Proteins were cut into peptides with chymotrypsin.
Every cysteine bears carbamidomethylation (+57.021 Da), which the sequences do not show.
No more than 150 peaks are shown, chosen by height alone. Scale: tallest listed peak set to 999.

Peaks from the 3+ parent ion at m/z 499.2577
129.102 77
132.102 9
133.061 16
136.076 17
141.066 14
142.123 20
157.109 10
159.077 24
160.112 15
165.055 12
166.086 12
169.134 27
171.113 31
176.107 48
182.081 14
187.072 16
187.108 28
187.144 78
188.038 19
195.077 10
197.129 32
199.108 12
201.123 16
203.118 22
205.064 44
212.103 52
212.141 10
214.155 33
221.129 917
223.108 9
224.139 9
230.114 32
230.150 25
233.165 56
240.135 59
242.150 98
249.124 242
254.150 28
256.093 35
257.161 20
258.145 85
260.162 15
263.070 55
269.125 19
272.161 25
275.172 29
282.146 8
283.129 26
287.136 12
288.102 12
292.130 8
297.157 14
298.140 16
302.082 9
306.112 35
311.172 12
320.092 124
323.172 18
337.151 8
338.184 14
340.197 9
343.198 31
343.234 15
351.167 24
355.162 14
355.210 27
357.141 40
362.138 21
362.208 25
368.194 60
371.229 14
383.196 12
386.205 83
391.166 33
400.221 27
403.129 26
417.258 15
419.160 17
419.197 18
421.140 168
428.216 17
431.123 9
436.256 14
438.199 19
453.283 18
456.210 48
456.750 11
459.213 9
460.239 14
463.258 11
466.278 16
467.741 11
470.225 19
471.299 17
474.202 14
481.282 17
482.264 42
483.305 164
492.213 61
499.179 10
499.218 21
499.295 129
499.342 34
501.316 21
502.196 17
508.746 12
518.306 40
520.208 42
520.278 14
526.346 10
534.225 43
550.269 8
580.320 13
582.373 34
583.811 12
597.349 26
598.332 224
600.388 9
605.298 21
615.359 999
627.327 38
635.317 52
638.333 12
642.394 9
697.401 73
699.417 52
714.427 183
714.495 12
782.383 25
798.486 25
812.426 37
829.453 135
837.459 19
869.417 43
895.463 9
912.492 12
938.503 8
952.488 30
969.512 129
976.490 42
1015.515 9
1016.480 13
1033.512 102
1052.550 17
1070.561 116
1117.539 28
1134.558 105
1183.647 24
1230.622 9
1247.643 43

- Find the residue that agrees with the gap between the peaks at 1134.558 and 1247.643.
  Gap: 113.085 | Match: leucine or isoleucine (L/I) | Residue mass: 113.084

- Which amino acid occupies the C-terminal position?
  N = asparagine.

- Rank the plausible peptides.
  TFITGM[+15.9949]DVPTRKN
Estimated confidence: firm

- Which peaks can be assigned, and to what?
  133.061 = y1; 141.066 = int(TG-18); 159.077 = int(TG); 169.134 = int(VP-28); 171.113 = int(PT-28); 197.129 = int(VP); 199.108 = int(PT); 205.064 = int(GM[+15.9949]); 221.129 = a2; 249.124 = b2; 254.150 = int(ITG-18); 263.070 = int(M[+15.9949]D); 272.161 = int(ITG); 288.102 = int(TGM[+15.9949]-18); 306.112 = int(TGM[+15.9949]); 320.092 = int(GM[+15.9949]D); 355.210 = int(PTR); 362.138 = int(M[+15.9949]DV); 362.208 = b3; 417.258 = y3; 419.160 = int(GM[+15.9949]DV); 419.197 = int(ITGM[+15.9949]); 421.140 = int(TGM[+15.9949]D); 463.258 = b4; 483.305 = int(PTRK); 508.746 = y9-17(2+); 518.306 = y4; 520.278 = b5; 597.349 = y5-18; 598.332 = y5-17; 615.359 = y5; 697.401 = y6-17; 714.427 = y6; 812.426 = y7-17; 829.453 = y7; 912.492 = y8-64; 969.512 = y9-64; 976.490 = y8; 1015.515 = b10-64; 1016.480 = y9-17; 1033.512 = y9; 1070.561 = y10-64; 1117.539 = y10-17; 1134.558 = y10; 1183.647 = y11-64; 1230.622 = y11-17; 1247.643 = y11

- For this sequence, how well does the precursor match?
  A theoretical m/z of 499.2573 puts the error at +0.8 ppm.

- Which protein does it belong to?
  NADH dehydrogenase [ubiquinone] iron-sulfur protein 3, mitochondrial (nuo-2, Q86NC2), residues 109 to 121.

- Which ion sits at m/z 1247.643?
  m/z 1247.643 is labelled y11, which refers to the last 11 residues (ITGMDVPTRKN), charge 1+.

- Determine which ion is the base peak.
  Peak m/z 615.359 -> y5: the last 5 residues (PTRKN), charge 1+.